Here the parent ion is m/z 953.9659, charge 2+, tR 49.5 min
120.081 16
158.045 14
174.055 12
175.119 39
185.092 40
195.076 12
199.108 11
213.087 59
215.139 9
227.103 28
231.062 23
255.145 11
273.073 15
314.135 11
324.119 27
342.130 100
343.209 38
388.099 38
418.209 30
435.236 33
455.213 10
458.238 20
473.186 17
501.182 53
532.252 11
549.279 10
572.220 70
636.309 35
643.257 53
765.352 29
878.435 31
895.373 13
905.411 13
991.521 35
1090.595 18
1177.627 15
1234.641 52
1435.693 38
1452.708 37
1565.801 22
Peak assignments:
mz,ion
175.119,y1+
185.092,a2+
195.076,b2-H2O+
199.108,internal-PE-CO
213.087,b2+
227.103,internal-PE
314.135,a3+
324.119,b3-H2O+
342.130,b3+
418.209,y3-NH3+
435.236,y3+
455.213,b4+
532.252,y4-NH3+
549.279,y4+
636.309,y5+
765.352,y6+
878.435,y7+
991.521,y8+
1090.595,y9+
1177.627,y10+
1234.641,y11+
1435.693,y12-NH3+
1452.708,y12+
1565.801,y13+
Best hit: DPELW(+31.99)GSVLLESNPYR, fairly confident
Chemical formula: C85H127N21O29; Share of listed intensity explained: 64%; Bonds covered: 13 of 15; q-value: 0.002; From protein: Clathrin heavy chain 1 (CLTC, Q00610); Position in protein: 952-967; Species: Homo sapiens; Neutral mass: 1905.917 Da

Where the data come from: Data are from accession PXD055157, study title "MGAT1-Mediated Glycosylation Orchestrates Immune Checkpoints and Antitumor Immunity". Sample origin: Homo sapiens. Conditions of this sample: strain: MDA-MB-468; material: cell lysate; extract: anti-Flag immunopurification, on-bead digest. Digest: trypsin. Measured on Q Exactive Plus (HCD).